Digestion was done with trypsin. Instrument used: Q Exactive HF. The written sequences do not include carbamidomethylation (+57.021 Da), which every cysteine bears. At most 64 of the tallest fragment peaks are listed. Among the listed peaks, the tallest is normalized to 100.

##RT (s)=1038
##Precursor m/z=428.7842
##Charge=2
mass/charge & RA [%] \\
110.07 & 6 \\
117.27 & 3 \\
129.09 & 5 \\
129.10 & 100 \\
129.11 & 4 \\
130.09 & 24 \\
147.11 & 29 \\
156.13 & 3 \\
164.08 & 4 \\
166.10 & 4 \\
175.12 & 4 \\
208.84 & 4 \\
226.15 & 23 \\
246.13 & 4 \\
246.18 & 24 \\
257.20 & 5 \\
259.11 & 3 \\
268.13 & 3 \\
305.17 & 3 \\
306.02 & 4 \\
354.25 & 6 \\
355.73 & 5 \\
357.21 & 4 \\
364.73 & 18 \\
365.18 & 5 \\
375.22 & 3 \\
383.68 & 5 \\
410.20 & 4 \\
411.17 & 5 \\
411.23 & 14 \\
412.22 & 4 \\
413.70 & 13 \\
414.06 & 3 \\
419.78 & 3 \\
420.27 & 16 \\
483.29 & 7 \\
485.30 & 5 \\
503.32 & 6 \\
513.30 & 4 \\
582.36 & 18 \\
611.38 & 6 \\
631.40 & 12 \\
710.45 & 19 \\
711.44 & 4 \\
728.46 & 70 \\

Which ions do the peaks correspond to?
147.11 is y1 +K, 246.18 is y2 +V, 375.22 is y3 +E, 503.32 is y4 +K, 728.46 is y6 +PK, 364.73 is y6++, 226.15 is b2 +KP, 354.25 is b3 +K, 611.38 is b5 +KE, 710.45 is b6 +V, 355.73 is b6++, 129.10 is y1-H2O, 130.09 is y1-NH3, 357.21 is y3-H2O, 485.30 is y4-H2O, 711.44 is y6-NH3, 419.78 is p-H2O++, 420.27 is p-NH3++, 257.20 is KK internal, 483.29 is PKKE internal, 582.36 is PKKEV internal

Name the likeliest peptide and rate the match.
KPKKEVK
Confidence: near certain, 99%
Alternatives: none

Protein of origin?
Large ribosomal subunit protein uL18 (RPL5, P46777), residues 256 to 262.

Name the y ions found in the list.
y1, y2, y3, y4 and y6.

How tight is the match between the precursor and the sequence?
From the calculated m/z, 428.7844, an error of -0.4 ppm follows.

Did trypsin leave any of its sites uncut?
2: after K3 and K4.